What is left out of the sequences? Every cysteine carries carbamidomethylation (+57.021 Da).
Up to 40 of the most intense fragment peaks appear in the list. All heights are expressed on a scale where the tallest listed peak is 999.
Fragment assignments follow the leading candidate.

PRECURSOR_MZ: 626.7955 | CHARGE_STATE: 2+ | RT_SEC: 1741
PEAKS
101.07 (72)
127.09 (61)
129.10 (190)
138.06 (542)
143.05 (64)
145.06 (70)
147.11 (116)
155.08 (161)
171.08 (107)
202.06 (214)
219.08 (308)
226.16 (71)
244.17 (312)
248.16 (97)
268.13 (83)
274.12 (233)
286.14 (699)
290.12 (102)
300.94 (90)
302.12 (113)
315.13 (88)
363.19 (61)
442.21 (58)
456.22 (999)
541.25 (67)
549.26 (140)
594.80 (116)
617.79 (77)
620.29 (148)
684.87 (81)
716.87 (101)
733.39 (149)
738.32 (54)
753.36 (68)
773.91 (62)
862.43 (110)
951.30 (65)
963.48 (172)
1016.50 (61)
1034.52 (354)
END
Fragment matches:
| m/z | ion |
|---|---|
| 147.11 | y1 |
| 248.16 | y2 |
| 363.19 | y3 |
| 549.26 | y5 |
| 620.29 | y6 |
| 733.39 | y7 |
| 862.43 | y8 |
| 963.48 | y9 |
| 1034.52 | y10 |
| 219.08 | b2 |
| 290.12 | b3 |
| 129.10 | y1-H2O |
| 1016.50 | y10-H2O |
| 155.08 | b2-CH4SO |
| 456.22 | b5-CH4SO |
| 594.80 | prec-CH4SO(2+) |
| 617.79 | prec-H2O(2+) |
Assignment: AM[Oxidation]ATELAGEDTK (high)
Elemental formula: C50H85N13O22S
Theoretical neutral mass: 1251.5653 Da
Protein match: Protein GrpE (grpE, A0A1D2LDY7)
Protein's organism: Brochothrix thermosphacta
Measured neutral mass: 1251.576 Da
Residues the ladder does not order: A1-M2, G8-E9

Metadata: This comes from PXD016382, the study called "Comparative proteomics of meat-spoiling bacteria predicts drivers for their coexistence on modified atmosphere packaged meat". Recorded for this sample: material: bacterial cells; medium: meat simulation medium; time: exponential growth phase. Proteins were proteolysed with trypsin. The spectra come from Q Exactive HF-X, and fragmentation was by HCD.